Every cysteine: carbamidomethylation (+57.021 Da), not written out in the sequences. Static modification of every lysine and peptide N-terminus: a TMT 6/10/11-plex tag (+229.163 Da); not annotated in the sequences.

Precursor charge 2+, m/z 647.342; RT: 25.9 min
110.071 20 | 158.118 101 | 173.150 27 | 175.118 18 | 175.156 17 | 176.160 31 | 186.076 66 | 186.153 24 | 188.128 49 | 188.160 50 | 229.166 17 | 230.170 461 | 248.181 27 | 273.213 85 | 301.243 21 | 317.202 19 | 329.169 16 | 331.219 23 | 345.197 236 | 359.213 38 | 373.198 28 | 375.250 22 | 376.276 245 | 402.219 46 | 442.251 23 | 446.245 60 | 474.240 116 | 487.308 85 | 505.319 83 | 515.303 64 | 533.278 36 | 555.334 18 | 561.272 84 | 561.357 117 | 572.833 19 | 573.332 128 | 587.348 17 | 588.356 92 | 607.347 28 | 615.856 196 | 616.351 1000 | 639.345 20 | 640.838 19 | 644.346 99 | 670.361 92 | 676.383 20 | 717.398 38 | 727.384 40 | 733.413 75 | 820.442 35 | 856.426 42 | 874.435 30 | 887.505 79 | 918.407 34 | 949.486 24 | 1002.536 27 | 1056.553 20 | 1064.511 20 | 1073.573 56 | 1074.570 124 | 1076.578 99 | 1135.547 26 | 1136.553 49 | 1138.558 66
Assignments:
376.276	y1
505.319	y2
733.413	y4
820.442	y5
949.486	y6
345.197	b1
474.240	b2
561.272	b3
918.407	b6
487.308	y2-H2O
317.202	a1
446.245	a2
533.278	a3
230.170	whole tag
Shortlist: {"DESPMEK": "confident"}
Modified residues: only the fixed ones; Elemental formula: C49[13C]8H94N10[15N]2O19S; Bonds covered: 5 of 6; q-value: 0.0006; Protein's organism: Mus musculus; Precursor neutral mass: 1292.669 Da; Order not fixed by the main ion series: P4-M5

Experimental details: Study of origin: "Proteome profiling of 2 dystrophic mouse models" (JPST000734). The specimen is from Mus musculus. Experimental condition: strain: C57BL/6 background; material: tibialis anterior muscle; health: mixed: healthy and Duchenne muscular dystrophy models; multiplexed genotypes: wild type, mdx, mdx52 (3 mice each); fraction: IEF fraction 23. Cleaved with trypsin. The instrument was Q Exactive, and the fragmentation method was HCD.